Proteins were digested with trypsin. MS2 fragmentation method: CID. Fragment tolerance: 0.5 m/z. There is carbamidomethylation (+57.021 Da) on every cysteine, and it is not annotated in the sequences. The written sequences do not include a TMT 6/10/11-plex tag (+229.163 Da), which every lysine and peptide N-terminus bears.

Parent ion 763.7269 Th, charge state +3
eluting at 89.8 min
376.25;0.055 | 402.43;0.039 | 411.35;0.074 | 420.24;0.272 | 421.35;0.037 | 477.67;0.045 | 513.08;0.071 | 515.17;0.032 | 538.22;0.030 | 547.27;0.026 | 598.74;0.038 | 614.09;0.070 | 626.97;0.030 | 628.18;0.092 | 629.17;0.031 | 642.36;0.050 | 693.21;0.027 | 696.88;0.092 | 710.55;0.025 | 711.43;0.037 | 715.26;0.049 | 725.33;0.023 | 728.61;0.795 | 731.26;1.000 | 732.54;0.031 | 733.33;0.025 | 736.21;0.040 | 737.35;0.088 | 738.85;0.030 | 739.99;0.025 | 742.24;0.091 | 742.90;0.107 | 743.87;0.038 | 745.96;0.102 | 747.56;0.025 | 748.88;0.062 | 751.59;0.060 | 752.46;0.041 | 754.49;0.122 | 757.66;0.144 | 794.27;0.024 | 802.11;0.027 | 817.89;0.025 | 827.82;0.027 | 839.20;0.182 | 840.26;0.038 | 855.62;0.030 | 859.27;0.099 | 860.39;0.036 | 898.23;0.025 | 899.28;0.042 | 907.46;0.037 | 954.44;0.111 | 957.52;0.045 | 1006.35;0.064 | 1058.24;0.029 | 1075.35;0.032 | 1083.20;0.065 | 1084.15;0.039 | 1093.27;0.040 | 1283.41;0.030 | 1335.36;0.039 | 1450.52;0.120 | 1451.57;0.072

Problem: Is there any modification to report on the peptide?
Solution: No, none to report.

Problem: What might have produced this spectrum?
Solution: TALLSSGFSLEDPQTHSNR [99%]

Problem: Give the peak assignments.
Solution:
420.24: y(7)++
513.08: y(4)
515.17: b(3)
547.27: b(9)++
598.74: y(10)++
614.09: y(5)
628.18: b(4)
629.17: b(4) M+1
715.26: b(5)
742.24: y(6)
757.66: precursor-H2O+++
839.20: y(7)
840.26: y(7) M+1
859.27: b(7)
860.39: b(7) M+1
957.52: b(16)++
1006.35: b(8)
1083.20: y(9)
1084.15: y(9) M+1
1283.41: y(11)
1450.52: b(12)
1451.57: b(12) M+1